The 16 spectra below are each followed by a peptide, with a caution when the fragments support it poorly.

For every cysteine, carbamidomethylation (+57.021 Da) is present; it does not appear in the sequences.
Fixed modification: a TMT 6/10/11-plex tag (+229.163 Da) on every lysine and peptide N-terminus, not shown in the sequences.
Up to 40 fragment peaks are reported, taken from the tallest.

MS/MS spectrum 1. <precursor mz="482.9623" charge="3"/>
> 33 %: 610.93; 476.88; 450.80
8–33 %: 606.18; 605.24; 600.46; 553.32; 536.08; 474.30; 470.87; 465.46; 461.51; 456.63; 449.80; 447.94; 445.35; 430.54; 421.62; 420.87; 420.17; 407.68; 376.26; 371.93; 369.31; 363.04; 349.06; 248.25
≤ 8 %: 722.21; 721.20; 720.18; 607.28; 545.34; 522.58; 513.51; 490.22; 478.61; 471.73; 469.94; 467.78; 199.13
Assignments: none
Potential peptides: unidentified
Measured neutral mass: 1445.865 Da

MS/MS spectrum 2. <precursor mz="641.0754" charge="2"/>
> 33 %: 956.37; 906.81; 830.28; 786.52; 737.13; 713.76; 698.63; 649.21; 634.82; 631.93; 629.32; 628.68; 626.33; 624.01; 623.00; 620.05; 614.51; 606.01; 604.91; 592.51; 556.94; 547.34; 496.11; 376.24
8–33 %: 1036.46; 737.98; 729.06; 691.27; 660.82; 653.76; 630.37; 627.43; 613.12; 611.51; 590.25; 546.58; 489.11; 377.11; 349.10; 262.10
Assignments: none
Potential peptides: no peptide assigned
Measured neutral mass: 1280.136 Da

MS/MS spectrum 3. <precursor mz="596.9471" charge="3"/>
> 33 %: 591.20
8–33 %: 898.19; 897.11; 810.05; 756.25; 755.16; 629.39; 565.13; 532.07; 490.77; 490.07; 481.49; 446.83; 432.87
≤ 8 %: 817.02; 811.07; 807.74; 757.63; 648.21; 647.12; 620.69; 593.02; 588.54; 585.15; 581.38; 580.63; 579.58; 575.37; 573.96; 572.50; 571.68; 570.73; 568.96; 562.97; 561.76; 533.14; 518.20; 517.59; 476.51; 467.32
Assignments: none
Potential peptides: no reliable match
Measured neutral mass: 1787.819 Da

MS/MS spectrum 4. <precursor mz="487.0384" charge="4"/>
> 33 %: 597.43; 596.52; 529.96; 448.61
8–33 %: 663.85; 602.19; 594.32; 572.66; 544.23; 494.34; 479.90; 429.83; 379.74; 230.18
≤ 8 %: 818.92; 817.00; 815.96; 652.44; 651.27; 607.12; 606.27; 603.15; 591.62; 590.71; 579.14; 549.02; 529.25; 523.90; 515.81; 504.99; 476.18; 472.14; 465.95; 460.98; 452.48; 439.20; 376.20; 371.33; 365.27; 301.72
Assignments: 376.20: y1, 602.19: y3, 301.72: y3^2, 379.74: y4^2, 479.90: y6^2, 544.23: y7^2, 365.27: b3^2, 429.83: b4^2, 494.34: b5^2, 529.96: b6^2, 594.32: b7^2, 448.61: b8^3, 663.85: b8-17^2 or b8-18^2, 603.15: y3 isotope
Potential peptides: {"AAKEEAERPEK": "98%"}
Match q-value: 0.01
Protein's organism: Mus musculus
Measured neutral mass: 1944.124 Da
Residues the ladder does not order: A1-K3, P9-E10

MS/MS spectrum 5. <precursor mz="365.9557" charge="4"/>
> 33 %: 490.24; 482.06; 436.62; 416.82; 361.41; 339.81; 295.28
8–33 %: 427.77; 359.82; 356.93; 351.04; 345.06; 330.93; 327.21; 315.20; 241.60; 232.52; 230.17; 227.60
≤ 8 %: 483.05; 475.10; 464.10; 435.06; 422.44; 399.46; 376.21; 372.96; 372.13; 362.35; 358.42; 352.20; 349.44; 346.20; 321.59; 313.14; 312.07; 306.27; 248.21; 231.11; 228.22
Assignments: 376.21: y1, 295.28: y3^2, 359.82: y4^2, 416.82: y5^2, 490.24: y6^2, 345.06: b1, 482.06: b2, 241.60: b2^2, 315.20: b3^2, 436.62: b5^2, 427.77: b5-18^2, 361.41: prec-18^4, 483.05: b2 isotope
Potential peptides: {"DHFNEGRK": "95%"}
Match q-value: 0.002
Protein's organism: Mus musculus
Measured neutral mass: 1459.794 Da
Residues the ladder does not order: G6-R7

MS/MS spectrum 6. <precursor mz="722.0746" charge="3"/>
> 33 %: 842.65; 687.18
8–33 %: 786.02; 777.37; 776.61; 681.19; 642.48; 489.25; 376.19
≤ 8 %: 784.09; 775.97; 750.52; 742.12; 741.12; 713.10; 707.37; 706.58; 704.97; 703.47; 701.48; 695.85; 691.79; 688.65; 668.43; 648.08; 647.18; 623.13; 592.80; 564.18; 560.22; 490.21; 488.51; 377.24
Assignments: none
Potential peptides: no peptide assigned
Measured neutral mass: 2163.202 Da

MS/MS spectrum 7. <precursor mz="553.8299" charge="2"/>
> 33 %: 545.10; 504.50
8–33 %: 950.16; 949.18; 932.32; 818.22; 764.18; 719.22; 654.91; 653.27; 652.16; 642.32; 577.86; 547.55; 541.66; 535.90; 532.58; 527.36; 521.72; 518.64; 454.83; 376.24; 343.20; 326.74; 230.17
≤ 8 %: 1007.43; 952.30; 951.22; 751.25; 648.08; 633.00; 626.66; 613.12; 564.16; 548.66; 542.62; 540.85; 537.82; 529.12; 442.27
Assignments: 764.18: y6, 343.20: b1, 442.27: b2, 719.22: b4, 818.22: b5, 932.32: b6, 648.08: y5-17, 545.10: prec-18^2
Potential peptides: {"IVNYVNR": "65%"}
Measured neutral mass: 1105.645 Da

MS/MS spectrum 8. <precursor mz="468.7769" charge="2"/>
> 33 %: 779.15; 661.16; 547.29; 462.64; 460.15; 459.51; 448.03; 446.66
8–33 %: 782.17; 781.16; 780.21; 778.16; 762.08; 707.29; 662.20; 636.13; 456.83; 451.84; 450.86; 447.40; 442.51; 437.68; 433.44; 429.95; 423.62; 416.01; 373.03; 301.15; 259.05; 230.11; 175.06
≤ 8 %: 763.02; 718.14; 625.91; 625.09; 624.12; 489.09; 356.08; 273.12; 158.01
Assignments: none
Potential peptides: none found
Measured neutral mass: 935.539 Da

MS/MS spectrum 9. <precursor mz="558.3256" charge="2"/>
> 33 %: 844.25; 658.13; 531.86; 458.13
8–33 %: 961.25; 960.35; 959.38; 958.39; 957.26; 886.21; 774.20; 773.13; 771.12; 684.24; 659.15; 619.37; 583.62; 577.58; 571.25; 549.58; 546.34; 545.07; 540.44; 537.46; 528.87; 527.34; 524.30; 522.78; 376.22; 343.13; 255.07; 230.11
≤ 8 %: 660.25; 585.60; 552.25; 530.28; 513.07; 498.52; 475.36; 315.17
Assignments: 545.07: y4, 658.13: y5, 773.13: y6, 343.13: b1, 458.13: b2, 571.25: b3, 684.24: b4, 844.25: b5, 315.17: a1, 659.15: y5 isotope, 774.20: y6 isotope
Potential peptides: {"LDLLCPR": "50%", "LDIICPR": "25%"}
I/L variants: identical fragment masses.
Measured neutral mass: 1114.637 Da

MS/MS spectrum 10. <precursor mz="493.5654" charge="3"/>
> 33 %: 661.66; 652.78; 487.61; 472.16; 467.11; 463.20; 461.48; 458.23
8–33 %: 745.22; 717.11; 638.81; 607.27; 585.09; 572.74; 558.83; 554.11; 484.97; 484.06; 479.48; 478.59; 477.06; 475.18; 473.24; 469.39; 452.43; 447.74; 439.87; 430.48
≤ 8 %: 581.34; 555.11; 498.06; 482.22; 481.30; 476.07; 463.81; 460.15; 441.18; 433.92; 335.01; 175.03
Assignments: 175.03: y1, 335.01: y2, 498.06: y3, 585.09: y4, 745.22: y5, 447.74: b5^2, 572.74: b7^2, 652.78: b8^2, 481.30: y3-17, 482.22: b6-18^2, 487.61: prec-18^3
Potential peptides: {"RQGYCSYCR": "75%"}
Measured neutral mass: 1477.674 Da

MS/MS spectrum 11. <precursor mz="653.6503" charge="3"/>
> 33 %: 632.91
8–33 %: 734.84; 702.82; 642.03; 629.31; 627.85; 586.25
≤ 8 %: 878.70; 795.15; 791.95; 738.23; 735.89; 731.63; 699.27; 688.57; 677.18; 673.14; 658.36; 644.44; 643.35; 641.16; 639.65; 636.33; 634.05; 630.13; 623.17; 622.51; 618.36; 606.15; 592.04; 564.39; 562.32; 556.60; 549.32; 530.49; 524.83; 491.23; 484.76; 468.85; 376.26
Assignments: 376.26: y1, 491.23: y2, 562.32: y3, 642.03: b10^2, 699.27: b11^2, 734.84: b12^2, 530.49: y8-98^2, 627.85: y9-18^2, 632.91: b10-18^2
Potential peptides: {"LGEASDS[Phospho]ELADADK": "55%", "LGEAS[Phospho]DSELADADK": "25%"}
The site of the modification is ambiguous.
Measured neutral mass: 1957.929 Da

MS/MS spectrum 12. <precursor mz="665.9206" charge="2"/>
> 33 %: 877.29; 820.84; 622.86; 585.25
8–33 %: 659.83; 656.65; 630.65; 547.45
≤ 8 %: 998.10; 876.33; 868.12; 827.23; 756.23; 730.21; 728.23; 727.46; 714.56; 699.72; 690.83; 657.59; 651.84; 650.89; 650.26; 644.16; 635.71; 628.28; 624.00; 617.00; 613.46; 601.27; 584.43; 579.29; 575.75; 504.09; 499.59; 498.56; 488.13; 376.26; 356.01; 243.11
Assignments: 376.26: y1, 504.09: y2, 488.13: b2, 601.27: b3, 827.23: b5, 656.65: prec-18^2
Potential peptides: {"EEIIIQK": "55%"}
Measured neutral mass: 1329.827 Da

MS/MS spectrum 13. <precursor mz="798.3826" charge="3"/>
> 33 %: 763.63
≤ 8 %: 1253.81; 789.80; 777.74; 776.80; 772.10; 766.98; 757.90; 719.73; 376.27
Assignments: none
Potential peptides: none found
Measured neutral mass: 2392.126 Da

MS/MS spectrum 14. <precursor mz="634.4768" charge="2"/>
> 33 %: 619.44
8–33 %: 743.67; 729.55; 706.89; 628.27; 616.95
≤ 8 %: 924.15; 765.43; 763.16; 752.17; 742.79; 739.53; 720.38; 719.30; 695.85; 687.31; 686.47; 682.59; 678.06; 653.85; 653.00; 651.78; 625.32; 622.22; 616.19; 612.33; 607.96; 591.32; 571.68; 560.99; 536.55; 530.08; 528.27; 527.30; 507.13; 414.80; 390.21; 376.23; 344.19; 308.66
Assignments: none
Potential peptides: unassigned
Measured neutral mass: 1266.939 Da

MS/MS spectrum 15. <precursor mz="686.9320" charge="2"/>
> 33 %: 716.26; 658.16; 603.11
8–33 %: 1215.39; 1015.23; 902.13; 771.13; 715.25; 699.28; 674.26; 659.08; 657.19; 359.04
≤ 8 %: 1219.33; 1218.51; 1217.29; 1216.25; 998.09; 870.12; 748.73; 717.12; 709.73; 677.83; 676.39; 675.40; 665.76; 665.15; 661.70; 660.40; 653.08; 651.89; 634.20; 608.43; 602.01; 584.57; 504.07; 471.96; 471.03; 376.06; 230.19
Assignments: 376.06: y1, 603.11: y3, 674.26: y4, 902.13: y6, 1015.23: y7, 471.03: b2, 699.28: b4, 359.04: y1-17, 471.96: y2-18, 657.19: y4-17, 771.13: y5-18, 677.83: prec-18^2, 675.40: y4 isotope
Potential peptides: {"QIIDAINK": "35%", "GLALDGQLK": "15%"}
More than one sequence is compatible with the scan.
Measured neutral mass: 1371.849 Da

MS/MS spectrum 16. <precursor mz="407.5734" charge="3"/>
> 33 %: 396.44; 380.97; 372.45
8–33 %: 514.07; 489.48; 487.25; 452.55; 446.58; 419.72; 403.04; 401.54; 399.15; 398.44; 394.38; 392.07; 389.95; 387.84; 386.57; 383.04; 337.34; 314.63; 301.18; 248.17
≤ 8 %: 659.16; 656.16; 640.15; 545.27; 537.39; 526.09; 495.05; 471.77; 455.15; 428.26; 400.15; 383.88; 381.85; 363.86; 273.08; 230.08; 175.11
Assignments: none
Potential peptides: none found
Measured neutral mass: 1219.698 Da

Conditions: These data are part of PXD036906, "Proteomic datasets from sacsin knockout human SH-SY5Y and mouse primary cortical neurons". Organism(s): Mus musculus. Digestion of the proteins employed trypsin. The technique used to fragment the peptides was CID. The fragment scans are low resolution (about ±0.5 m/z).